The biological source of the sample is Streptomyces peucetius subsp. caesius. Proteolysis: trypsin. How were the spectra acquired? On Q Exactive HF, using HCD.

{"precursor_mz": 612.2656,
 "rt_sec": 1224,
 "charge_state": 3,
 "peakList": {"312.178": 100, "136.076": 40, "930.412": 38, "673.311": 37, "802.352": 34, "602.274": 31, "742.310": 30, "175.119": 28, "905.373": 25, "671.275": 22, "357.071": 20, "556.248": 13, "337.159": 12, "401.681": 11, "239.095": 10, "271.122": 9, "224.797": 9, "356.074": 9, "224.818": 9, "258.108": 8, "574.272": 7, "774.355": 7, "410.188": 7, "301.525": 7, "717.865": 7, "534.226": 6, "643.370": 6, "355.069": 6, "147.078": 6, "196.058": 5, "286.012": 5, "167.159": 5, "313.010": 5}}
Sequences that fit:
* (+57.02)-MRQEAEQYADEDHR | uncertain
* MRQE(+57.02)AEQYADEDHR | outside chance
The peaks do not settle the modification site.
Marked peaks for the leading candidate: 136.076 is Imm-Y; 175.119 is y1; 258.108 is int QE; 312.178 is y2; 337.159 is b5^2; 401.681 is b6^2; 556.248 is y4; 602.274 is b4; 671.275 is y5; 673.311 is b5; 742.310 is y6; 774.355 is a6; 802.352 is b6; 905.373 is y7; 930.412 is b7